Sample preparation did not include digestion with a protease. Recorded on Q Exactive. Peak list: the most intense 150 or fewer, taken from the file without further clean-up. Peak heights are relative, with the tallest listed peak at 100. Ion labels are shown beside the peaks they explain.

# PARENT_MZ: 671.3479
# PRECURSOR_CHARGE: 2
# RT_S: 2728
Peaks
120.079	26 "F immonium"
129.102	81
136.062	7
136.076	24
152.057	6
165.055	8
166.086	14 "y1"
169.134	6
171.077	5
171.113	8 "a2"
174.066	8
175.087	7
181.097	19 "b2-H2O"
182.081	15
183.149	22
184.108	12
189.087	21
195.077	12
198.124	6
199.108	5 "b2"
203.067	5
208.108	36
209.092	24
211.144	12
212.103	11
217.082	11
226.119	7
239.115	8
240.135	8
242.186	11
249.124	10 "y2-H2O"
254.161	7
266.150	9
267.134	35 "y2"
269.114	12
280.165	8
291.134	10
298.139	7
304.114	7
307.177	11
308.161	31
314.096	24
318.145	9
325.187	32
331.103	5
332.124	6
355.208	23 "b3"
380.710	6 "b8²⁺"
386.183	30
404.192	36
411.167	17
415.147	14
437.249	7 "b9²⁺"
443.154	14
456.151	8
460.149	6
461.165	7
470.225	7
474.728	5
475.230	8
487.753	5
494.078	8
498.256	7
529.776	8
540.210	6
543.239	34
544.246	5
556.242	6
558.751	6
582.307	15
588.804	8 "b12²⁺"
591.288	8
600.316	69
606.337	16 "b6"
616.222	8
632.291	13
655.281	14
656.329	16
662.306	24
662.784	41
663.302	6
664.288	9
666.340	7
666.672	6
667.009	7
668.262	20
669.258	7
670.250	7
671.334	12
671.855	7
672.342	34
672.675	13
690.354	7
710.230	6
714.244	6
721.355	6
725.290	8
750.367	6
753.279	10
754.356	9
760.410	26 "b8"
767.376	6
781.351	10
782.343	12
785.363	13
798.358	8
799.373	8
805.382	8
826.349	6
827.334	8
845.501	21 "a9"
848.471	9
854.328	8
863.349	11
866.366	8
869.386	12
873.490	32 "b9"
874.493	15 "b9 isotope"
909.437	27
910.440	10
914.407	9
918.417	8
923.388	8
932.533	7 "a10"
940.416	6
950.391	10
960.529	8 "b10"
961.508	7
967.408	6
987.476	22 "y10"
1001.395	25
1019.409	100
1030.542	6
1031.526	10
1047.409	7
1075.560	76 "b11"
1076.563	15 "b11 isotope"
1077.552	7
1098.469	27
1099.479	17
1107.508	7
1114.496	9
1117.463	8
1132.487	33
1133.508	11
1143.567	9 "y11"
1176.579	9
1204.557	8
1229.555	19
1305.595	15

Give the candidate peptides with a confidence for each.
TPRPPGPGLSDTF, very strong

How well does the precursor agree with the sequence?
+6.5 ppm, based on a calculated m/z of 671.3435.

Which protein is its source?
Histone-lysine N-methyltransferase 2C (KMT2C, Q8NEZ4), residues 2275 to 2287.

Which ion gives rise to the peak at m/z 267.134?
The peak at m/z 267.134 comes from y2, that is, the last 2 residues (TF), charge 1+.